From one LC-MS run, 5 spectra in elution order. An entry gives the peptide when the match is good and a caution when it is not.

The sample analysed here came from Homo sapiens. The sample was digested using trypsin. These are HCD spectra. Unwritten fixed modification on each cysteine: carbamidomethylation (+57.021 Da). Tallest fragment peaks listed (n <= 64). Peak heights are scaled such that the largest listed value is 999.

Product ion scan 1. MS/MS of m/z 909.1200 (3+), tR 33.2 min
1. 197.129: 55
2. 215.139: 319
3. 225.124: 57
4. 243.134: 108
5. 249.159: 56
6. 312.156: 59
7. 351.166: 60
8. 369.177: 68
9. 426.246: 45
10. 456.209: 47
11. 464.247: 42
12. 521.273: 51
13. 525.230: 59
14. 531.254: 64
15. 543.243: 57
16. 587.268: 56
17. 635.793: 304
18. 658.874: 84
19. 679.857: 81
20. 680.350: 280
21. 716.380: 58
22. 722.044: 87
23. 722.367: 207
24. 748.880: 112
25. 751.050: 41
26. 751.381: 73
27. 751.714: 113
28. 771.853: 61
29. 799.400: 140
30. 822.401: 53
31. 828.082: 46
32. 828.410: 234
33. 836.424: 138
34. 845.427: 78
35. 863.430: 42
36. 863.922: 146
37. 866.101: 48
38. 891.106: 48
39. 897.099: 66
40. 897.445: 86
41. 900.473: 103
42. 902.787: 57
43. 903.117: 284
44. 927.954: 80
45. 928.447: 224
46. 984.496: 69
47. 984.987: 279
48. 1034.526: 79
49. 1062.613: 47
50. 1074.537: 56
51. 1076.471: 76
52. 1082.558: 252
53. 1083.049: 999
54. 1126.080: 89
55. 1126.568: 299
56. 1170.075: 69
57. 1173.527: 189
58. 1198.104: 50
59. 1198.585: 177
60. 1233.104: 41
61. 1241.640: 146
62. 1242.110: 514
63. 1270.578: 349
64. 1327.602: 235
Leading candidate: ELSGSSPVLEETHPAHQ[+0.9840]QGASRPGPR [0.45]; else ELSGSSPVLEETHPAHQQ[+0.9840]GASRPGPR [0.40]
Too few site-determining ions to place the modification firmly.
Taxon: Homo sapiens
Annotation under the best match:
1. 197.129: 55 <internal PV>
2. 215.139: 319 <a(2)>
3. 225.124: 57 <b(2)-H2O>
4. 243.134: 108 <b(2)>
5. 249.159: 56 <unassigned>
6. 312.156: 59 <b(3)-H2O>
7. 351.166: 60 <unassigned>
8. 369.177: 68 <b(4)-H2O>
9. 426.246: 45 <y(4)>
10. 456.209: 47 <b(5)-H2O>
11. 464.247: 42 <unassigned>
12. 521.273: 51 <unassigned>
13. 525.230: 59 <unassigned>
14. 531.254: 64 <unassigned>
15. 543.243: 57 <b(6)-H2O>
16. 587.268: 56 <unassigned>
17. 635.793: 304 <unassigned>
18. 658.874: 84 <unassigned>
19. 679.857: 81 <unassigned>
20. 680.350: 280 <y(13) 2+>
21. 716.380: 58 <unassigned>
22. 722.044: 87 <unassigned>
23. 722.367: 207 <unassigned>
24. 748.880: 112 <y(14) 2+>
25. 751.050: 41 <unassigned>
26. 751.381: 73 <unassigned>
27. 751.714: 113 <unassigned>
28. 771.853: 61 <unassigned>
29. 799.400: 140 <y(15) 2+>
30. 822.401: 53 <unassigned>
31. 828.082: 46 <unassigned>
32. 828.410: 234 <y(24) 3+>
33. 836.424: 138 <unassigned>
34. 845.427: 78 <unassigned>
35. 863.430: 42 <unassigned>
36. 863.922: 146 <y(16) 2+>
37. 866.101: 48 <y(25) 3+>
38. 891.106: 48 <unassigned>
39. 897.099: 66 <unassigned>
40. 897.445: 86 <unassigned>
41. 900.473: 103 <unassigned>
42. 902.787: 57 <unassigned>
43. 903.117: 284 <p-H2O 3+>
44. 927.954: 80 <unassigned>
45. 928.447: 224 <y(17) 2+>
46. 984.496: 69 <unassigned>
47. 984.987: 279 <y(18) 2+>
48. 1034.526: 79 <y(19) 2+>
49. 1062.613: 47 <unassigned>
50. 1074.537: 56 <y(20)-NH3 2+>
51. 1076.471: 76 <unassigned>
52. 1082.558: 252 <unassigned>
53. 1083.049: 999 <y(20) 2+>
54. 1126.080: 89 <unassigned>
55. 1126.568: 299 <y(21) 2+>
56. 1170.075: 69 <y(22) 2+>
57. 1173.527: 189 <unassigned>
58. 1198.104: 50 <unassigned>
59. 1198.585: 177 <y(23) 2+>
60. 1233.104: 41 <y(24)-H2O 2+>
61. 1241.640: 146 <unassigned>
62. 1242.110: 514 <y(24) 2+>
63. 1270.578: 349 <unassigned>
64. 1327.602: 235 <unassigned>

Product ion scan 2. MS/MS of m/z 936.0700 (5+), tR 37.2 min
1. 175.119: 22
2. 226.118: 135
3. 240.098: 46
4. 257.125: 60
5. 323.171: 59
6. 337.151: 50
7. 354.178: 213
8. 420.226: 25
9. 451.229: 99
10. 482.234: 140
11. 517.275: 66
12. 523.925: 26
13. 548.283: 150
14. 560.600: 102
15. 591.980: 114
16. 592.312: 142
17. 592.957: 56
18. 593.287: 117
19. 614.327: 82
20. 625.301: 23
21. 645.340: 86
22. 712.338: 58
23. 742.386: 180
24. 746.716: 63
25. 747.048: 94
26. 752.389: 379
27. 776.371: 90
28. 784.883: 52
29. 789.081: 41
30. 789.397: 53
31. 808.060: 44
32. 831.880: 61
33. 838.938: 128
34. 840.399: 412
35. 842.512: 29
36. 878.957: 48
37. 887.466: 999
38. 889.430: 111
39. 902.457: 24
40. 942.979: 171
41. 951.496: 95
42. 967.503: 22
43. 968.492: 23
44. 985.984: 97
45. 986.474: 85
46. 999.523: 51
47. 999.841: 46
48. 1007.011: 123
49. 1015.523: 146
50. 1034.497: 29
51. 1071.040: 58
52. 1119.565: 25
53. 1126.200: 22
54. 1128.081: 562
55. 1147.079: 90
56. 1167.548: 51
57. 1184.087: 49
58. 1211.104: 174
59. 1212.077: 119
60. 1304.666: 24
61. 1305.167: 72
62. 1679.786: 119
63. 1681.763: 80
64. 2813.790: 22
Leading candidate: VTYSSNHHLQQQQQPPPPPQQPQQQPPPQLQLQPGEEERR isolated at M+1 [0.90]
Calculated mass: 4674.3076 Da
Backbone bonds with an ion: 14 of 39
Taxon: Homo sapiens
Annotation:
1. 175.119: 22 <y(1)>
2. 226.118: 135 <internal QP>
3. 240.098: 46 <unassigned>
4. 257.125: 60 <internal QQ>
5. 323.171: 59 <internal QPP>
6. 337.151: 50 <unassigned>
7. 354.178: 213 <internal QQP>
8. 420.226: 25 <internal QPPP>
9. 451.229: 99 <internal QQPP>
10. 482.234: 140 <internal QQQP>
11. 517.275: 66 <internal PPPPQ>
12. 523.925: 26 <unassigned>
13. 548.283: 150 <y(9)-H2O 2+>
14. 560.600: 102 <b(14) 3+>
15. 591.980: 114 <y(15) 3+>
16. 592.312: 142 <y(15) 3+ isotope>
17. 592.957: 56 <b(15) 3+>
18. 593.287: 117 <b(15) 3+ isotope>
19. 614.327: 82 <internal PPPPPQ>
20. 625.301: 23 <b(16) 3+>
21. 645.340: 86 <internal PPPPQQ>
22. 712.338: 58 <b(12) 2+>
23. 742.386: 180 <unassigned>
24. 746.716: 63 <unassigned>
25. 747.048: 94 <unassigned>
26. 752.389: 379 <y(19) 3+>
27. 776.371: 90 <b(13) 2+>
28. 784.883: 52 <unassigned>
29. 789.081: 41 <unassigned>
30. 789.397: 53 <unassigned>
31. 808.060: 44 <unassigned>
32. 831.880: 61 <b(14)-NH3 2+>
33. 838.938: 128 <y(14) 2+>
34. 840.399: 412 <b(14) 2+>
35. 842.512: 29 <unassigned>
36. 878.957: 48 <y(15)-NH3 2+>
37. 887.466: 999 <y(15) 2+>
38. 889.430: 111 <unassigned>
39. 902.457: 24 <y(23) 3+>
40. 942.979: 171 <y(16)-NH3 2+>
41. 951.496: 95 <y(16) 2+>
42. 967.503: 22 <unassigned>
43. 968.492: 23 <unassigned>
44. 985.984: 97 <b(17) 2+>
45. 986.474: 85 <unassigned>
46. 999.523: 51 <y(26) 3+>
47. 999.841: 46 <unassigned>
48. 1007.011: 123 <y(17)-NH3 2+>
49. 1015.523: 146 <y(17) 2+>
50. 1034.497: 29 <b(18) 2+>
51. 1071.040: 58 <y(18)-NH3 2+>
52. 1119.565: 25 <y(19)-NH3 2+>
53. 1126.200: 22 <unassigned>
54. 1128.081: 562 <y(19) 2+>
55. 1147.079: 90 <unassigned>
56. 1167.548: 51 <b(10)>
57. 1184.087: 49 <unassigned>
58. 1211.104: 174 <b(21) 2+>
59. 1212.077: 119 <unassigned>
60. 1304.666: 24 <y(22) 2+>
61. 1305.167: 72 <y(22) 2+ isotope>
62. 1679.786: 119 <b(14)>
63. 1681.763: 80 <unassigned>
64. 2813.790: 22 <unassigned>

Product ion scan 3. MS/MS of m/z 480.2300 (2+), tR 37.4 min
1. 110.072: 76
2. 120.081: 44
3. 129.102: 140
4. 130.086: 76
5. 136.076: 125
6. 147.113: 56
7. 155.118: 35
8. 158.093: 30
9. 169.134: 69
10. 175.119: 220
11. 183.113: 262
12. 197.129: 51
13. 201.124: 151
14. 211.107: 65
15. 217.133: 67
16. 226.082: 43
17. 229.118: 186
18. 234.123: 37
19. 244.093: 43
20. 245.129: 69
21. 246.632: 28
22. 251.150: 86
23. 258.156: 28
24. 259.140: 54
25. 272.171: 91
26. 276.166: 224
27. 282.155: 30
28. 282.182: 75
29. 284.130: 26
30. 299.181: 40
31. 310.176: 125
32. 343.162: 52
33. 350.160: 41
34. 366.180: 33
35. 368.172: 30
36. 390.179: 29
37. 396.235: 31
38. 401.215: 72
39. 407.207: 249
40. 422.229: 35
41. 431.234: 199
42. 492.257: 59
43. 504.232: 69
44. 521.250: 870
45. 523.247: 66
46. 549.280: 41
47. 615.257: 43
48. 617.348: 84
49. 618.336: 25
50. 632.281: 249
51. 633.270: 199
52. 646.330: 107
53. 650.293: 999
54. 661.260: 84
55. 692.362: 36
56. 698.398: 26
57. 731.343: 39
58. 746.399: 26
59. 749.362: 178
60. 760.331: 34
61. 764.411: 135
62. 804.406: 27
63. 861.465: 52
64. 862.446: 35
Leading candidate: [-17.0265]-QVVENMTR [0.90]
Calculated mass: 958.4542 Da
Precursor mass error: -9.1 ppm
Backbone bonds with an ion: 6 of 7
Taxon: Homo sapiens
Annotation:
1. 110.072: 76 <unassigned>
2. 120.081: 44 <unassigned>
3. 129.102: 140 <unassigned>
4. 130.086: 76 <unassigned>
5. 136.076: 125 <unassigned>
6. 147.113: 56 <unassigned>
7. 155.118: 35 <unassigned>
8. 158.093: 30 <y(1)-NH3>
9. 169.134: 69 <unassigned>
10. 175.119: 220 <y(1)>
11. 183.113: 262 <a(2)>
12. 197.129: 51 <unassigned>
13. 201.124: 151 <internal VE-CO>
14. 211.107: 65 <b(2)>
15. 217.133: 67 <unassigned>
16. 226.082: 43 <internal EN-H2O>
17. 229.118: 186 <internal VE>
18. 234.123: 37 <unassigned>
19. 244.093: 43 <internal EN>
20. 245.129: 69 <unassigned>
21. 246.632: 28 <unassigned>
22. 251.150: 86 <unassigned>
23. 258.156: 28 <y(2)-H2O>
24. 259.140: 54 <y(2)-NH3>
25. 272.171: 91 <unassigned>
26. 276.166: 224 <y(2)>
27. 282.155: 30 <unassigned>
28. 282.182: 75 <a(3)>
29. 284.130: 26 <unassigned>
30. 299.181: 40 <unassigned>
31. 310.176: 125 <b(3)>
32. 343.162: 52 <internal VEN>
33. 350.160: 41 <unassigned>
34. 366.180: 33 <y(6)-H2O 2+>
35. 368.172: 30 <unassigned>
36. 390.179: 29 <y(3)-NH3>
37. 396.235: 31 <unassigned>
38. 401.215: 72 <unassigned>
39. 407.207: 249 <y(3)>
40. 422.229: 35 <unassigned>
41. 431.234: 199 <unassigned>
42. 492.257: 59 <unassigned>
43. 504.232: 69 <unassigned>
44. 521.250: 870 <y(4)>
45. 523.247: 66 <unassigned>
46. 549.280: 41 <unassigned>
47. 615.257: 43 <unassigned>
48. 617.348: 84 <unassigned>
49. 618.336: 25 <unassigned>
50. 632.281: 249 <y(5)-H2O>
51. 633.270: 199 <y(5)-NH3>
52. 646.330: 107 <unassigned>
53. 650.293: 999 <y(5)>
54. 661.260: 84 <unassigned>
55. 692.362: 36 <unassigned>
56. 698.398: 26 <unassigned>
57. 731.343: 39 <unassigned>
58. 746.399: 26 <unassigned>
59. 749.362: 178 <y(6)>
60. 760.331: 34 <unassigned>
61. 764.411: 135 <unassigned>
62. 804.406: 27 <unassigned>
63. 861.465: 52 <unassigned>
64. 862.446: 35 <unassigned>

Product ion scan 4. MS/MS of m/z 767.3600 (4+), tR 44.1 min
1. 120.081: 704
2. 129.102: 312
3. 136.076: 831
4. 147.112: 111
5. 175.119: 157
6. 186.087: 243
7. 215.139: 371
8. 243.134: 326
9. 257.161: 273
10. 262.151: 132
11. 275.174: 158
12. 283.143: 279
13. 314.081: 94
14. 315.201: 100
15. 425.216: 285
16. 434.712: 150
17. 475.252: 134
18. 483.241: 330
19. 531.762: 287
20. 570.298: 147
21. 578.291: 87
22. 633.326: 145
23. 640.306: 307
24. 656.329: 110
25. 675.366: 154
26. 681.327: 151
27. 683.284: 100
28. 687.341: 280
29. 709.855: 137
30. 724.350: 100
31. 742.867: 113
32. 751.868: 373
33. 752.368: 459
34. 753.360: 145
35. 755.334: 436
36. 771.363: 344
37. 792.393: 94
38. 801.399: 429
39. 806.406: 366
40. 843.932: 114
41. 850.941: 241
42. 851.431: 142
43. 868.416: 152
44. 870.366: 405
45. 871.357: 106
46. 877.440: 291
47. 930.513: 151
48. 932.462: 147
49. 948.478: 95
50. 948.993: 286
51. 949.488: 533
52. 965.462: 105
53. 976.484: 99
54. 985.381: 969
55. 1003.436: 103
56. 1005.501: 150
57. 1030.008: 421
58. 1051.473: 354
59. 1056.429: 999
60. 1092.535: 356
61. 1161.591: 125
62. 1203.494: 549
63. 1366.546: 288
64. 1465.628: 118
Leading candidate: GGAVGGEKDPPPPGTQGVVYFADDDNTYSR [0.99]
Calculated mass: 3065.4003 Da
Precursor mass error: +3.5 ppm
Backbone bonds with an ion: 18 of 29
Taxon: Homo sapiens
Annotation:
1. 120.081: 704 <Imm-F>
2. 129.102: 312 <unassigned>
3. 136.076: 831 <Imm-Y>
4. 147.112: 111 <unassigned>
5. 175.119: 157 <y(1)>
6. 186.087: 243 <b(3)>
7. 215.139: 371 <unassigned>
8. 243.134: 326 <unassigned>
9. 257.161: 273 <unassigned>
10. 262.151: 132 <y(2)>
11. 275.174: 158 <unassigned>
12. 283.143: 279 <unassigned>
13. 314.081: 94 <unassigned>
14. 315.201: 100 <unassigned>
15. 425.216: 285 <y(3)>
16. 434.712: 150 <b(10) 2+>
17. 475.252: 134 <unassigned>
18. 483.241: 330 <b(11) 2+>
19. 531.762: 287 <b(12) 2+>
20. 570.298: 147 <unassigned>
21. 578.291: 87 <internal PPPGTQ>
22. 633.326: 145 <unassigned>
23. 640.306: 307 <y(5)>
24. 656.329: 110 <b(8)>
25. 675.366: 154 <unassigned>
26. 681.327: 151 <unassigned>
27. 683.284: 100 <unassigned>
28. 687.341: 280 <unassigned>
29. 709.855: 137 <unassigned>
30. 724.350: 100 <unassigned>
31. 742.867: 113 <b(17)-H2O 2+>
32. 751.868: 373 <b(17) 2+>
33. 752.368: 459 <b(17) 2+ isotope>
34. 753.360: 145 <b(9)-H2O>
35. 755.334: 436 <y(6)>
36. 771.363: 344 <b(9)>
37. 792.393: 94 <b(18)-H2O 2+>
38. 801.399: 429 <b(18) 2+>
39. 806.406: 366 <unassigned>
40. 843.932: 114 <unassigned>
41. 850.941: 241 <b(19) 2+>
42. 851.431: 142 <unassigned>
43. 868.416: 152 <b(10)>
44. 870.366: 405 <y(7)>
45. 871.357: 106 <unassigned>
46. 877.440: 291 <unassigned>
47. 930.513: 151 <unassigned>
48. 932.462: 147 <b(20) 2+>
49. 948.478: 95 <unassigned>
50. 948.993: 286 <unassigned>
51. 949.488: 533 <unassigned>
52. 965.462: 105 <b(11)>
53. 976.484: 99 <unassigned>
54. 985.381: 969 <y(8)>
55. 1003.436: 103 <unassigned>
56. 1005.501: 150 <unassigned>
57. 1030.008: 421 <unassigned>
58. 1051.473: 354 <y(19) 2+>
59. 1056.429: 999 <y(9)>
60. 1092.535: 356 <unassigned>
61. 1161.591: 125 <unassigned>
62. 1203.494: 549 <y(10)>
63. 1366.546: 288 <y(11)>
64. 1465.628: 118 <y(12)>

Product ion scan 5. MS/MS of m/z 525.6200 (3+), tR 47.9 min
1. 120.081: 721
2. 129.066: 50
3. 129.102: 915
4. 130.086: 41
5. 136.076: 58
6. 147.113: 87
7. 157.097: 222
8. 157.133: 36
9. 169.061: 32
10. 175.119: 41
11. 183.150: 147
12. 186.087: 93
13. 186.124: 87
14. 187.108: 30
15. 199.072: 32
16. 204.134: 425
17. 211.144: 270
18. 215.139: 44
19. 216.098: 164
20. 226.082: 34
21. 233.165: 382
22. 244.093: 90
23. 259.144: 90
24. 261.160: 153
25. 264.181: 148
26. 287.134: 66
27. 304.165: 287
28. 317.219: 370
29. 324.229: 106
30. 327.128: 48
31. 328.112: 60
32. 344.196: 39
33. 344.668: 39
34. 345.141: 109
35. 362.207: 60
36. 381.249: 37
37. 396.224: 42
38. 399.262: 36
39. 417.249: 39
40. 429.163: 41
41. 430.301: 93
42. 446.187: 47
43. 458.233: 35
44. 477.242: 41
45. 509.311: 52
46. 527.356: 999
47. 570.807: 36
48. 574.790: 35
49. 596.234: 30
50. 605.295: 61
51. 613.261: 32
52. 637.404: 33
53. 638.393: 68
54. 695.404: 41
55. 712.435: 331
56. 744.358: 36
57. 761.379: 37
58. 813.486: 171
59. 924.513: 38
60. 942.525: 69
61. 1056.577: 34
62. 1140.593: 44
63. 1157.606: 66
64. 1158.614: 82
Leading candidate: GVFITN[+0.9840]ETGQPLIGK [0.65]; else GVFITNETGQPLIGK isolated at M+1 [0.35]
Either deamidation, or the instrument picked a heavier isotope.
Taxon: Homo sapiens
Annotation under the best match:
1. 120.081: 721 <Imm-F>
2. 129.066: 50 <unassigned>
3. 129.102: 915 <a(2)>
4. 130.086: 41 <y(1)-NH3>
5. 136.076: 58 <unassigned>
6. 147.113: 87 <y(1)>
7. 157.097: 222 <b(2)>
8. 157.133: 36 <unassigned>
9. 169.061: 32 <unassigned>
10. 175.119: 41 <unassigned>
11. 183.150: 147 <internal PL-CO>
12. 186.087: 93 <internal GQ>
13. 186.124: 87 <y(2)-H2O>
14. 187.108: 30 <y(2)-NH3>
15. 199.072: 32 <unassigned>
16. 204.134: 425 <y(2)>
17. 211.144: 270 <internal PL>
18. 215.139: 44 <internal IT>
19. 216.098: 164 <unassigned>
20. 226.082: 34 <unassigned>
21. 233.165: 382 <internal FI-CO>
22. 244.093: 90 <unassigned>
23. 259.144: 90 <unassigned>
24. 261.160: 153 <internal FI>
25. 264.181: 148 <y(5) 2+>
26. 287.134: 66 <internal TGQ>
27. 304.165: 287 <b(3)>
28. 317.219: 370 <y(3)>
29. 324.229: 106 <internal PLI>
30. 327.128: 48 <unassigned>
31. 328.112: 60 <unassigned>
32. 344.196: 39 <internal FIT-H2O>
33. 344.668: 39 <unassigned>
34. 345.141: 109 <unassigned>
35. 362.207: 60 <internal FIT>
36. 381.249: 37 <internal PLIG>
37. 396.224: 42 <internal GQPL>
38. 399.262: 36 <unassigned>
39. 417.249: 39 <b(4)>
40. 429.163: 41 <unassigned>
41. 430.301: 93 <y(4)>
42. 446.187: 47 <unassigned>
43. 458.233: 35 <unassigned>
44. 477.242: 41 <unassigned>
45. 509.311: 52 <unassigned>
46. 527.356: 999 <y(5)>
47. 570.807: 36 <unassigned>
48. 574.790: 35 <unassigned>
49. 596.234: 30 <unassigned>
50. 605.295: 61 <unassigned>
51. 613.261: 32 <unassigned>
52. 637.404: 33 <unassigned>
53. 638.393: 68 <y(6)-NH3>
54. 695.404: 41 <y(7)-NH3>
55. 712.435: 331 <y(7)>
56. 744.358: 36 <b(7)-H2O>
57. 761.379: 37 <unassigned>
58. 813.486: 171 <y(8)>
59. 924.513: 38 <y(9)-H2O>
60. 942.525: 69 <y(9)>
61. 1056.577: 34 <unassigned>
62. 1140.593: 44 <y(11)-H2O>
63. 1157.606: 66 <unassigned>
64. 1158.614: 82 <unassigned>